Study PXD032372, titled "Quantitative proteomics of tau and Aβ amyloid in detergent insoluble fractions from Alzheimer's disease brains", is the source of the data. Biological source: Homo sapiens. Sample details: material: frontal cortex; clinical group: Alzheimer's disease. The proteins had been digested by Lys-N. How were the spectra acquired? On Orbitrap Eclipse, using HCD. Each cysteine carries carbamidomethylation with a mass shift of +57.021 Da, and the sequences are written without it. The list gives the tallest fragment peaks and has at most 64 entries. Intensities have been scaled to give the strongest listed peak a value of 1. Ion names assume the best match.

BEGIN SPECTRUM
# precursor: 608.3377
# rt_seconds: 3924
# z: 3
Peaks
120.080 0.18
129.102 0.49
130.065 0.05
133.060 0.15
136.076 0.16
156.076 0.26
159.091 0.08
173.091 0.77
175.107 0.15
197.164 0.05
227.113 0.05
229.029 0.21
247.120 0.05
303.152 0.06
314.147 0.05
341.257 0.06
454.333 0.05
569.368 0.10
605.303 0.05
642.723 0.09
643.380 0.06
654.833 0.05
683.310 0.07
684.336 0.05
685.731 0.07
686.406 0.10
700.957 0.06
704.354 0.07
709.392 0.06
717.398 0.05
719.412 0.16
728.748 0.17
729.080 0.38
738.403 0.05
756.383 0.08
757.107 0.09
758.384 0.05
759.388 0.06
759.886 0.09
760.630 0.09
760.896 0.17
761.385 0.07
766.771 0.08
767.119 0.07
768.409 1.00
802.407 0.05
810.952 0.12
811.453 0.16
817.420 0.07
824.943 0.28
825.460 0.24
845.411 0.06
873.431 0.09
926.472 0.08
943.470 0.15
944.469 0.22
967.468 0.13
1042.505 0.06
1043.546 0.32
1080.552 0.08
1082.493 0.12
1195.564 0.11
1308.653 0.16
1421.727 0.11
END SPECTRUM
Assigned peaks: 175.11 is y2 | 341.26 is b3 | 454.33 is b4 | 569.37 is b5 | 759.39 is y7 | 759.89 is b14-NH3++ | 768.41 is b14++ | 824.94 is b15++ | 1080.55 is y10-H2O
Interpretation: KVLLDGVQNPRAEDLVG (good, 90%)
Mods: none
Monoisotopic mass: 1821.9949 Da
Precursor mass error: -2.0 ppm
Backbone bonds with an ion: 6 of 16
Protein: Complement C3 (C3, P01024)
Residues: 305-321
Taxon: Homo sapiens